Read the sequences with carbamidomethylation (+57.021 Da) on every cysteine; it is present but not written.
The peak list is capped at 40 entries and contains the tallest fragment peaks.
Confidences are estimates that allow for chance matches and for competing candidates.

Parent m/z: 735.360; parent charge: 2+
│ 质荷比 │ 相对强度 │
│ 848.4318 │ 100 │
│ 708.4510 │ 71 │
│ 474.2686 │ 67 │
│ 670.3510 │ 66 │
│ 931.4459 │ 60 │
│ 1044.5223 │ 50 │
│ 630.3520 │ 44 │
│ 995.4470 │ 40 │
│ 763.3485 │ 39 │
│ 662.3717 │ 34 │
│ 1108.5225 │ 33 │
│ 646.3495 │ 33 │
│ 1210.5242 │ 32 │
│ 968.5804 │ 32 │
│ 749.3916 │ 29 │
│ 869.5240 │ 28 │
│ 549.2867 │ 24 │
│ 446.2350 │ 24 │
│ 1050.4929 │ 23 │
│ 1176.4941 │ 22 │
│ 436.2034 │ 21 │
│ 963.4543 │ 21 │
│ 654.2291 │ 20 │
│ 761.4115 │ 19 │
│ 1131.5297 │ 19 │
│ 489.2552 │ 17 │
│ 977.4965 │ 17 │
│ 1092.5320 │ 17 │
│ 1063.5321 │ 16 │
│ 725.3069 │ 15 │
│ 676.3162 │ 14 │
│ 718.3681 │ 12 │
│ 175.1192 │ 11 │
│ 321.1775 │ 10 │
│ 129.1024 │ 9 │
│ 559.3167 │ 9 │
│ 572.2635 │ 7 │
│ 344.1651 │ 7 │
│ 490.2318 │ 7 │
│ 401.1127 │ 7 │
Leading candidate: LTM[Oxidation]LM[Oxidation]SDSLGGNAK (prob. 0.90)
PTMs: oxidation on M3 and oxidation on M5 | Monoisotopic mass: 1468.6902 Da | Share of listed intensity explained: 24% | Bond coverage: 5 of 13 | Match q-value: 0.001 | Neutral mass: 1468.705 Da
Peaks accounted for:
mz,ion
129.10,y1-H2O
344.17,b3-H2O
446.24,y5
559.32,y6
646.35,y7
931.45,y10-CH4SO
995.45,y10
1044.52,y11-CH4SO
1108.52,y11

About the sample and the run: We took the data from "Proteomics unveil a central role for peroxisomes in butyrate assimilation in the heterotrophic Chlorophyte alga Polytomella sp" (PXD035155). The sample was sourced from Polytomella sp. SAG 198.80. Experimental condition: strain: SAG 198.80; material: cells; medium: HAP medium with acetate (1 gC/L); time: exponential growth phase. Cleavage enzyme: trypsin. Run on Q Exactive HF.